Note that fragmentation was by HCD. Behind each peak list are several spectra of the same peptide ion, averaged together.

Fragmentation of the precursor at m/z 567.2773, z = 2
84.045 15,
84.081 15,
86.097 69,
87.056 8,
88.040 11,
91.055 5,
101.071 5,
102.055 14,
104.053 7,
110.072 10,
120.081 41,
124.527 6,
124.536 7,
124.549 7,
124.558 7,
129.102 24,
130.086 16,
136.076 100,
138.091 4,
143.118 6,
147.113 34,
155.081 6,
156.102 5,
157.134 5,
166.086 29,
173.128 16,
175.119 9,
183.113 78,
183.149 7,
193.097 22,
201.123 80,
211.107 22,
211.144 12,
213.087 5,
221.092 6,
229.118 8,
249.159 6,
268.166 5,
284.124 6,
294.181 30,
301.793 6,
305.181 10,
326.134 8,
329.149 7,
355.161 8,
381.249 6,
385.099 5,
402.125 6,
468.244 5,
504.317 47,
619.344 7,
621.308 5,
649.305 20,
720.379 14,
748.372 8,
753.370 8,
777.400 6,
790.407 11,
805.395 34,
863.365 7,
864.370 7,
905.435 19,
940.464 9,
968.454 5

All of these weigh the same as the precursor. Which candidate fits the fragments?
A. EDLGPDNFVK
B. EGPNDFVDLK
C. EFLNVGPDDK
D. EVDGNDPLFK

It's D: EVDGNDPLFK. Count of matched b and y ions: 1 for A, 2 for B, 1 for C and 7 for D.

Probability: 0.99
Assignments:
147.113,y1+
294.181,y2+
504.317,y4+
619.344,y5+
790.407,y7+
905.435,y8+
229.118,b2+
129.102,y1-H2O+
130.086,y1-NH3+
211.107,b2-H2O+
326.134,b3-H2O+
102.055,a1+
201.123,a2+
402.125,internal DGND
84.045,Imm-E-H2O
84.081,Imm-K-NH3
86.097,Imm-L/I
87.056,Imm-N
88.040,Imm-D
120.081,Imm-F